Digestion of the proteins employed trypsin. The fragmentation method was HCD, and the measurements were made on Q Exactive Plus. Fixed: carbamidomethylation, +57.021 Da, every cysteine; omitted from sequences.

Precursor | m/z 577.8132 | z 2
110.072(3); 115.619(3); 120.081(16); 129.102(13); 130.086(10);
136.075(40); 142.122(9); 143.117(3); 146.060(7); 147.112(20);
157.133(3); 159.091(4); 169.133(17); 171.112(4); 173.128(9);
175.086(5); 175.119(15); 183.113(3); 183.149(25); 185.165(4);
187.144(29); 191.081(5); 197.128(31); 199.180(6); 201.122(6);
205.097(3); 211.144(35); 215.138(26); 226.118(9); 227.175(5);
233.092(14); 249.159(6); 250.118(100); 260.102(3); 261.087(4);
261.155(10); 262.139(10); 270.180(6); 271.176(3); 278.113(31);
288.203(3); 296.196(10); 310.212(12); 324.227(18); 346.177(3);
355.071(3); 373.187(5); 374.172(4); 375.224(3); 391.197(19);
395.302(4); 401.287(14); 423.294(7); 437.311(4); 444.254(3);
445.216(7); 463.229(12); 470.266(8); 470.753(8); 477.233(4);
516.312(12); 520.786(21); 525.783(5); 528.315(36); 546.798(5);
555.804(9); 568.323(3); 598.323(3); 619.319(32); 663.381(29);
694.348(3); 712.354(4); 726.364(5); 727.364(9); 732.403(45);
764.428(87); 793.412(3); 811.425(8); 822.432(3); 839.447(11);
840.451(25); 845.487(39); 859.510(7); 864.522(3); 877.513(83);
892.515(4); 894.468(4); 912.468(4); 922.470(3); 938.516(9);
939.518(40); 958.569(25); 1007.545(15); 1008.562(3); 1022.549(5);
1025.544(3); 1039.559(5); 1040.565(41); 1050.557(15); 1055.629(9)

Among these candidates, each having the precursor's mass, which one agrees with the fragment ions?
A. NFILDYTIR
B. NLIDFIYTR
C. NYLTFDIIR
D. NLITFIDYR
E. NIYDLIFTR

C - NYLTFDIIR. A count of matched b and y ions gives 4 for A, 3 for B, 11 for C, 3 for D and 7 for E.

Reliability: 0.99
Interpreted peaks:
175.119	y1
288.203	y2
401.287	y3
516.312	y4
663.381	y5
764.428	y6
877.513	y7
1040.565	y8
520.786	y8^2
278.113	b2
391.197	b3
271.176	y2-NH3
859.510	y7-H2O
260.102	b2-H2O
261.087	b2-NH3
373.187	b3-H2O
374.172	b3-NH3
250.118	a2
477.233	LTFD internal
120.081	immonium F
136.075	immonium Y